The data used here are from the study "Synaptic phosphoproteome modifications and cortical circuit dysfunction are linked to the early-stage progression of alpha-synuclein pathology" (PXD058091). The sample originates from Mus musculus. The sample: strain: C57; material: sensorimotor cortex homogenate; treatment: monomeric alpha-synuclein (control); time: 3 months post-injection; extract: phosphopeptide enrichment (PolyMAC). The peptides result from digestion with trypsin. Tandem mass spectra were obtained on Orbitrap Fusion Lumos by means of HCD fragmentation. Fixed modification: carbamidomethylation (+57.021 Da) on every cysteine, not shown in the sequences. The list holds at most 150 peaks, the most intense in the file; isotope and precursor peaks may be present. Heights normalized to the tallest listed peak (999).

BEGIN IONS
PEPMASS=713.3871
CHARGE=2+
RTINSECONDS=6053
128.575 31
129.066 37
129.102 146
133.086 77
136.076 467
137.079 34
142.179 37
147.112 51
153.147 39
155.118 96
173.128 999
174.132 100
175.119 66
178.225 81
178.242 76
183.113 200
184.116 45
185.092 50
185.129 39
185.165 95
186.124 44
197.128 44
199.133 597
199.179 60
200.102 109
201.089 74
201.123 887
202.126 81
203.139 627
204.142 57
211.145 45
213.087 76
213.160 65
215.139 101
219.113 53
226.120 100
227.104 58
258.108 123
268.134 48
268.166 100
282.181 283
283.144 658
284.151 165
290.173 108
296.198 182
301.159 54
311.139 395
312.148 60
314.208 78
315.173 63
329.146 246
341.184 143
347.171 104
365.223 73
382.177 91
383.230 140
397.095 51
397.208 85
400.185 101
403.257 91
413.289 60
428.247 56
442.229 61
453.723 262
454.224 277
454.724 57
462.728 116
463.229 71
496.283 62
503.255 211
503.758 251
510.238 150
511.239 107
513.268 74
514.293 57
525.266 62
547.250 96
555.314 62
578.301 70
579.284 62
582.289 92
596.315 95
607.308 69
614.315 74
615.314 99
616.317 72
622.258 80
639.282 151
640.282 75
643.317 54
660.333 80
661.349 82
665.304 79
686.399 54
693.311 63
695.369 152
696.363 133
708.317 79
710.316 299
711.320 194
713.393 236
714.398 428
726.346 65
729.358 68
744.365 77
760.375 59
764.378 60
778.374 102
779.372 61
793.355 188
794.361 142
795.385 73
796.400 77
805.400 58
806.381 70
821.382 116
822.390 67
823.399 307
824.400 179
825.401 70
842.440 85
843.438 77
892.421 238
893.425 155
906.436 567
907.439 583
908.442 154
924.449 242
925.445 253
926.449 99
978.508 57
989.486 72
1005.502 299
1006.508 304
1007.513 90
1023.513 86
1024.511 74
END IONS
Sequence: YFAQEALTVLSLA (99%)
Modifications: none
Calculated monoisotopic mass: 1424.7551 Da
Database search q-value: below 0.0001
Residues whose order the peaks leave open: Y1-F2, L12-A13
Assignments: 136.076 = immonium Y, 137.079 = immonium Y 13C, 185.129 = y2-H2O, 203.139 = y2, 204.142 = y2 13C, 283.144 = a2, 284.151 = a2 13C, 290.173 = y3, 296.198 = int(LTV-H2O), 311.139 = b2, 314.208 = int(LTV), 329.146 = int(AQE), 347.171 = int(FAQ), 382.177 = b3, 400.185 = int(AQEA), 403.257 = y4, 442.229 = int(QEAL), 510.238 = b4, 511.239 = b4 13C, 622.258 = b5-NH3, 639.282 = b5, 640.282 = b5 13C, 710.316 = b6, 711.320 = b6 13C, 805.400 = b7-H2O, 806.381 = b7-NH3, 823.399 = b7, 824.400 = b7 13C, 825.401 = b7 13C2, 906.436 = b8-H2O, 907.439 = b8-H2O 13C, 908.442 = b8-H2O 13C2, 924.449 = b8, 925.445 = b8 13C, 926.449 = b8 13C2, 1005.502 = b9-H2O, 1006.508 = b9-NH3, 1007.513 = b9-NH3 13C, 1023.513 = b9, 1024.511 = b9 13C